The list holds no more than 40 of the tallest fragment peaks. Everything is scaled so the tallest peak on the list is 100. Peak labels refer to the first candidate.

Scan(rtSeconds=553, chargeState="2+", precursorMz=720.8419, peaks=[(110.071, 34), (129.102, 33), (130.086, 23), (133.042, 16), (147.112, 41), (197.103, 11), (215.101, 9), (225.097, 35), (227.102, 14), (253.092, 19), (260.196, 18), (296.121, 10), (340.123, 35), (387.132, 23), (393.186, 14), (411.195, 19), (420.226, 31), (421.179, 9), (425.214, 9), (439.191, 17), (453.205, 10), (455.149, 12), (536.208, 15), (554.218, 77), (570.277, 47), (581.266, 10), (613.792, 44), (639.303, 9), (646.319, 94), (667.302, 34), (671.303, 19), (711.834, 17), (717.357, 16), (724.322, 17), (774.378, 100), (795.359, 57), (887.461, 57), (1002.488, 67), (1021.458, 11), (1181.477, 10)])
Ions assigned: 110.071 -> H immonium, 129.102 -> y(1)-H2O, 130.086 -> y(1)-NH3, 133.042 -> C(cam) immonium, 147.112 -> y(1), 197.103 -> int SH-CO, 215.101 -> b(2), 225.097 -> int SH, 227.102 -> int PE, 253.092 -> int HD, 260.196 -> y(2), 340.123 -> int DSH, 387.132 -> int PEC[Carbamidomethyl], 411.195 -> a(4), 420.226 -> y(3), 421.179 -> b(4)-H2O, 439.191 -> b(4), 453.205 -> int SHDI, 455.149 -> int DSHD, 536.208 -> b(5)-H2O, 554.218 -> b(5), 570.277 -> y(10)++, 613.792 -> y(11)++, 639.303 -> a(6), 646.319 -> y(5), 667.302 -> b(6), 671.303 -> y(12)++, 711.834 -> parent-H2O++, 717.357 -> y(6), 724.322 -> b(7), 774.378 -> y(7), 795.359 -> b(8), 887.461 -> y(8), 1002.488 -> y(9), 1021.458 -> b(10), 1181.477 -> b(11)
Match: VDSHDIGAPEC[Carbamidomethyl]IK (confidence 99%)
Molecular formula: C60H97N17O22S
Calculated mass: 1439.6715 Da
Precursor error: -1.5 ppm
Explained intensity: 96%
Backbone bonds with an ion: 11 of 12
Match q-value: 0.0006
Protein: Protein DD3-3 (DD3-3, Q58A42)
Stretches of unproven order: P9-E10

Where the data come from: The study's record names Dictyostelium discoideum and Salmonella enterica subsp. enterica serovar Typhimurium str. 14028S. Sample details: fraction: gel slice 4. Proteolysis was carried out with trypsin. The fragmentation method was HCD, and the measurements were made on Q Exactive.